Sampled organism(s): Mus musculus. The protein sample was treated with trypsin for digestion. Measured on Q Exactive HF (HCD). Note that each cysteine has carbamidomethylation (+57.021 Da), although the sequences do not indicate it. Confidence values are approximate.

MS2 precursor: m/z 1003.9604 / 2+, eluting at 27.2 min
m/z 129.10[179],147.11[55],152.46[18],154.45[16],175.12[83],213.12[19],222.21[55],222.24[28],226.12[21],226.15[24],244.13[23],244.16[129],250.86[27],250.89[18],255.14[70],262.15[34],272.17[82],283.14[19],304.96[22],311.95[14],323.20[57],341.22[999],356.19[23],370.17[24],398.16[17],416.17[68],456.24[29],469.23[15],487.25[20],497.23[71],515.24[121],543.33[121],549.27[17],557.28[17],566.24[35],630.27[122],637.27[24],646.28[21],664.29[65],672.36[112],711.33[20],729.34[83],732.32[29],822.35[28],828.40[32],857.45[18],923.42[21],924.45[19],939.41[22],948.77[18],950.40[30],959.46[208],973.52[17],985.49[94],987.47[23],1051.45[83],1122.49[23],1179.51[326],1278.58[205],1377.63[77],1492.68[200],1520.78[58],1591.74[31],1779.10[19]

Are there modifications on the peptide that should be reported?
Yes. Modification(s): deamidation on N3.

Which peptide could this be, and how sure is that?
DGN[Deamidated]KVDVVGATQGQAGSCSR, probable

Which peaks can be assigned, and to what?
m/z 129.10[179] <n/a>,147.11[55] <n/a>,152.46[18] <n/a>,154.45[16] <n/a>,175.12[83] <y_1>,213.12[19] <n/a>,222.21[55] <n/a>,222.24[28] <n/a>,226.12[21] <n/a>,226.15[24] <n/a>,244.13[23] <n/a>,244.16[129] <n/a>,250.86[27] <n/a>,250.89[18] <n/a>,255.14[70] <n/a>,262.15[34] <y_2>,272.17[82] <n/a>,283.14[19] <n/a>,304.96[22] <n/a>,311.95[14] <n/a>,323.20[57] <n/a>,341.22[999] <n/a>,356.19[23] <n/a>,370.17[24] <n/a>,398.16[17] <b_4-H2O>,416.17[68] <b_4>,456.24[29] <n/a>,469.23[15] <n/a>,487.25[20] <a_5>,497.23[71] <b_5-H2O>,515.24[121] <b_5>,543.33[121] <n/a>,549.27[17] <n/a>,557.28[17] <n/a>,566.24[35] <y_5>,630.27[122] <b_6>,637.27[24] <y_6>,646.28[21] <n/a>,664.29[65] <n/a>,672.36[112] <n/a>,711.33[20] <b_7-H2O>,729.34[83] <b_7>,732.32[29] <n/a>,822.35[28] <y_8>,828.40[32] <b_8>,857.45[18] <n/a>,923.42[21] <n/a>,924.45[19] <n/a>,939.41[22] <n/a>,948.77[18] <n/a>,950.40[30] <y_9>,959.46[208] <n/a>,973.52[17] <n/a>,985.49[94] <n/a>,987.47[23] <n/a>,1051.45[83] <y_10>,1122.49[23] <y_11>,1179.51[326] <y_12>,1278.58[205] <y_13>,1377.63[77] <y_14>,1492.68[200] <y_15>,1520.78[58] <n/a>,1591.74[31] <y_16>,1779.10[19] <n/a>

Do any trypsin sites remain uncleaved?
1 skipped, after K4.